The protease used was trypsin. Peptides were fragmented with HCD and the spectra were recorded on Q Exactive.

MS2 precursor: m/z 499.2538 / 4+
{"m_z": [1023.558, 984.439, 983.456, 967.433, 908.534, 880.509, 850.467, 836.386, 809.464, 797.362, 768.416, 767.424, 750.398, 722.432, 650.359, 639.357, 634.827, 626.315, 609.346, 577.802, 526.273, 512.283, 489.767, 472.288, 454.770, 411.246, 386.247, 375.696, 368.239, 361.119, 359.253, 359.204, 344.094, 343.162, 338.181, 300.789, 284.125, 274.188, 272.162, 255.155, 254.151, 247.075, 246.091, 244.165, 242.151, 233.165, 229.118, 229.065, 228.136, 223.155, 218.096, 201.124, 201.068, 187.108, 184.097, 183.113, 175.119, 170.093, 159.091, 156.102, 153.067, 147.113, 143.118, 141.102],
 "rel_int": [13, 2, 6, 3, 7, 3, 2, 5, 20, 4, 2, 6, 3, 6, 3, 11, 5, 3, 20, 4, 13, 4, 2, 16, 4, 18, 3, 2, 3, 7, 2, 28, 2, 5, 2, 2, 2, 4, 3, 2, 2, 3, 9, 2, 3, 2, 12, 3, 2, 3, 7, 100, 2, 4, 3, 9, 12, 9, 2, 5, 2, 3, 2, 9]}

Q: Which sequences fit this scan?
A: MGLEHIDNGFLQLN[Deamidated]HVR
Est. probability: 99%
Lower-ranked matches: n/a

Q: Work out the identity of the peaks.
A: 411.246: y3, 526.273: y4, 175.119: y1, 639.357: y5, 767.424: y6, 274.188: y2, 967.433: b9, 750.398: y6-17, 880.509: y7, 375.696: y6-17^2